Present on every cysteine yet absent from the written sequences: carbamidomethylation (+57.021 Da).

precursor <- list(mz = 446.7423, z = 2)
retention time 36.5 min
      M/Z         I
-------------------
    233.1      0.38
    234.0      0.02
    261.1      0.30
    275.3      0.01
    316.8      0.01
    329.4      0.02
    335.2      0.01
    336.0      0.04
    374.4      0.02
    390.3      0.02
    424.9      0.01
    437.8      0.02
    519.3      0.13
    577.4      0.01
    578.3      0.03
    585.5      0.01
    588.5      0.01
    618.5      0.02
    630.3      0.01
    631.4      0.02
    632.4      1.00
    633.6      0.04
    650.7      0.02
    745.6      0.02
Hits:
* FLIEN[Deamidated]GAK (confident)
Modified residues: deamidation on N5 | Share of listed intensity explained: 88% | Observed mass: 891.470 Da
Annotation:
mz,ion
275.3,y3
390.3,y4
519.3,y5
632.4,y6
745.6,y7
261.1,b2
374.4,b3
233.1,a2
633.6,y6 iso1

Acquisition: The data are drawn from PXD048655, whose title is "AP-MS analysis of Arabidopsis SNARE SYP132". The sample was prepared from Arabidopsis thaliana. The sample: material: plasma membrane fraction, GFP-trap co-immunoprecipitate. Proteins were digested with trypsin. The mass spectrometer used was LTQ Orbitrap Elite, with CID as the fragmentation method. Fragments were measured at unit resolution, so match them within 0.5 m/z.